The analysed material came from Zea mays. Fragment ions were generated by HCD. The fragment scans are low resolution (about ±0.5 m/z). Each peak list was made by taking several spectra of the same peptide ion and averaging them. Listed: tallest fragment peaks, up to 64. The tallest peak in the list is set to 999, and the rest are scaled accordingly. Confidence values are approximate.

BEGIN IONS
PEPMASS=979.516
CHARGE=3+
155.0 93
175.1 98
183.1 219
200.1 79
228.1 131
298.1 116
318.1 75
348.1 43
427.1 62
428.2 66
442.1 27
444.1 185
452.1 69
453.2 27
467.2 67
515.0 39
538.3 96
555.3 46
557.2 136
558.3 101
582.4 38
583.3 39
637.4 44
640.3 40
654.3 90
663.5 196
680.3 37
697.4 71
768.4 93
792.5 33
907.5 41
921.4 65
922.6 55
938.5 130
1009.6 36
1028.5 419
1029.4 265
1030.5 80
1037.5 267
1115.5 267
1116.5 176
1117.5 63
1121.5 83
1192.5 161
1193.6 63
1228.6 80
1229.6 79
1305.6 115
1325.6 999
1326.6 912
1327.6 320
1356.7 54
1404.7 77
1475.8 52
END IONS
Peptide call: NIGIALDQLVPGYGSIPLSPYYFWPR, 0.90
Modifications: none | Molecular formula: C142H206N32O36 | Monoisotopic mass: 2935.5273 Da | Backbone bonds with an ion: 11 of 25 | Order not fixed by the main ion series: N1-I2, G3-L6, Q8-L9, P11-I16, P20-Y21, Y22-P25
Peaks accounted for: y10 1325.6, y7 1028.5, b10 1037.5, y8 1115.5, y7 13C 1029.4, y10(2+) 663.5, y8 13C 1116.5, b2 228.1, b9 938.5, y1 175.1, y5 768.4, y9 1228.6, a2 200.1, b7 697.4, b5-17 452.1, b9-17 921.4, b6 582.4, b7-17 680.3, a10 1009.6, b5-17 13C 453.2